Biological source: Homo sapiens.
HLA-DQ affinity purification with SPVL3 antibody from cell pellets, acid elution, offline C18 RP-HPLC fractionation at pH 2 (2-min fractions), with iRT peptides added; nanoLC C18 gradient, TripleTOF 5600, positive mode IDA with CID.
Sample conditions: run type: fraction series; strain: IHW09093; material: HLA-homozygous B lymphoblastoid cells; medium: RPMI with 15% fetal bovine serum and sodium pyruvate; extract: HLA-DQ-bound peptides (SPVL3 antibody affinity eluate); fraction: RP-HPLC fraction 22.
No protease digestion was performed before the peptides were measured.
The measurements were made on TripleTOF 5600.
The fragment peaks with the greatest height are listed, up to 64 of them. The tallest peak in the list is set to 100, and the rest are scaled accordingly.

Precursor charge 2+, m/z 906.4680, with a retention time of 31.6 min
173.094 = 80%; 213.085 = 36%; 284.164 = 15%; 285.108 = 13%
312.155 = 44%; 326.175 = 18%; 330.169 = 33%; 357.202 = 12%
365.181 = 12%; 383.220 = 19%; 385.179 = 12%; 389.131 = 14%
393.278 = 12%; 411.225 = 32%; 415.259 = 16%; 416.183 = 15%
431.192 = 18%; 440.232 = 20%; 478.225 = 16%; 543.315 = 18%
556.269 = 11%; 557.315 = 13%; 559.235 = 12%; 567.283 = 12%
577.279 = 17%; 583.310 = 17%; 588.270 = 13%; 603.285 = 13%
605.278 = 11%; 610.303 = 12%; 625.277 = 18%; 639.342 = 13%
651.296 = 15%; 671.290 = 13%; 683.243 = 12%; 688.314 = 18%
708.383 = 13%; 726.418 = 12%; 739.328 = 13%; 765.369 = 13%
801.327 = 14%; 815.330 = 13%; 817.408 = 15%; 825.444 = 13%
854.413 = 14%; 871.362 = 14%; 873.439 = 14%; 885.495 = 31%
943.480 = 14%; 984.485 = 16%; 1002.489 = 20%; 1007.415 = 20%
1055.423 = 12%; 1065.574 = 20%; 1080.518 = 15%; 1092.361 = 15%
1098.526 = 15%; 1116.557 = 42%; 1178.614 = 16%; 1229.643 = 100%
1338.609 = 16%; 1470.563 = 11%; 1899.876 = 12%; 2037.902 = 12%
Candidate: ITEVVTTEENIPDVVPG (90%)
Molecular formula: C79H130N18O30; Precursor mass error: +0.8 ppm; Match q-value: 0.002; Source protein: Interferon gamma receptor 1 (IFNGR1, P15260); Location: 352-368
Labelled peaks: [(173.094, "y2"), (312.155, "int. PDV"), (326.175, "b3-H2O"), (330.169, "int. TEV"), (411.225, "int. PDVV"), (583.310, "y6"), (726.418, "b7-H2O"), (873.439, "b8"), (984.485, "b9-H2O"), (1002.489, "b9"), (1098.526, "b10-H2O"), (1116.557, "b10"), (1229.643, "b11")]